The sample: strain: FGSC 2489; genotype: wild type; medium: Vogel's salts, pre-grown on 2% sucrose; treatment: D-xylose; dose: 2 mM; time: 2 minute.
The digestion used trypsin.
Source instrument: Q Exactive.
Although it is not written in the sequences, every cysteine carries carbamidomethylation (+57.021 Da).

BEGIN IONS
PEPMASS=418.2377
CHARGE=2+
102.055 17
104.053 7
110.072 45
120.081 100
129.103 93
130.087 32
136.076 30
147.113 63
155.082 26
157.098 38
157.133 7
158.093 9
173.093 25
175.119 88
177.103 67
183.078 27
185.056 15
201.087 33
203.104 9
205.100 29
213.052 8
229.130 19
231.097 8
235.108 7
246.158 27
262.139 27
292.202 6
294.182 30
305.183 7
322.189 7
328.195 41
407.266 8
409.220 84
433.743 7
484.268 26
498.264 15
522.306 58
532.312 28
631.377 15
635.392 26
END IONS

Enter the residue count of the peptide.
7 residues long.

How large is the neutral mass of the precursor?
834.461 Da, obtained as 2 × (m/z − 1.00728).

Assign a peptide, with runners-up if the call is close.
{"EALLYAR": "confident"}

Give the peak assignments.
175.119 = y1; 246.158 = y2; 409.220 = y3; 522.306 = y4; 635.392 = y5; 201.087 = b2; 158.093 = y1-NH3; 229.130 = y2-NH3; 183.078 = b2-H2O; 102.055 = a1; 173.093 = a2; 136.076 = Imm-Y